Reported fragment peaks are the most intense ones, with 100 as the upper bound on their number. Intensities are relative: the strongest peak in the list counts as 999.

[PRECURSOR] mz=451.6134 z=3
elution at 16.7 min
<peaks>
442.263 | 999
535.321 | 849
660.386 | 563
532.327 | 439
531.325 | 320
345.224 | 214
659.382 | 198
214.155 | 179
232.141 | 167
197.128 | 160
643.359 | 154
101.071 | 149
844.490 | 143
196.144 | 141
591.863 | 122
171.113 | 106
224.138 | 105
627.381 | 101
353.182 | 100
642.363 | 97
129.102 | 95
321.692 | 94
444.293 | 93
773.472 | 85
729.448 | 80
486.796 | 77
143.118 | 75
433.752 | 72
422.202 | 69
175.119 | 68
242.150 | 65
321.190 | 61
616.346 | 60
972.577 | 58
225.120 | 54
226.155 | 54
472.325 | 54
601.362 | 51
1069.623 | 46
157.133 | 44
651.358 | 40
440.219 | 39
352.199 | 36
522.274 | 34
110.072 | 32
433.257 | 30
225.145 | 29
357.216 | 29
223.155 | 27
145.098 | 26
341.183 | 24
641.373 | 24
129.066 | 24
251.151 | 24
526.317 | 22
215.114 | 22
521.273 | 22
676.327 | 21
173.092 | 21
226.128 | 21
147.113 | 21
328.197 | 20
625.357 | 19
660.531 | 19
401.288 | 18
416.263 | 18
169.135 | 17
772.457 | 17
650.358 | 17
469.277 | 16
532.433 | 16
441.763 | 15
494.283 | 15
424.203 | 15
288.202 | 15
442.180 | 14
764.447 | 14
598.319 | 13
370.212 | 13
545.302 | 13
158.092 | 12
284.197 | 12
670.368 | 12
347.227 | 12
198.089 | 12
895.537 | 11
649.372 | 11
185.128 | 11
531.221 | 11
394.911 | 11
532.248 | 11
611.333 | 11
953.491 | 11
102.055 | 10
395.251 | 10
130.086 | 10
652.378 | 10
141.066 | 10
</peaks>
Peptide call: VAIPKDKEALIR [99%]
PTMs: none | Chemical formula: C61H109N17O17 | Protein match: Uncharacterized protein (Amuc_2141, B2UPS1) | Species: Akkermansia muciniphila | Precursor neutral mass: 1351.818 Da
Marked peaks: 102.055 = imm(E), 143.118 = a2, 158.092 = y1-NH3, 171.113 = b2, 175.119 = y1, 284.197 = b3, 288.202 = y2, 341.183 = internal PKD, 357.216 = y9+++, 394.911 = y10+++, 401.288 = y3, 442.263 = internal KEAL, 469.277 = internal PKDK, 472.325 = y4, 486.796 = y8++, 526.317 = y9-H2O++, 535.321 = y9++, 591.863 = y10++, 598.319 = internal PKDKE, 601.362 = y5, 627.381 = y11++, 844.490 = y7, 972.577 = y8, 1069.623 = y9

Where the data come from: Sample organism: Akkermansia muciniphila ATCC BAA-835. The sample: strain: MucT (ATCC BAA-835); material: cells; medium: basal medium; treatment: vehicle control; time: 21 h. Cleavage enzyme: trypsin. The measurements used Orbitrap Exploris 480 as the mass spectrometer and HCD for fragmentation.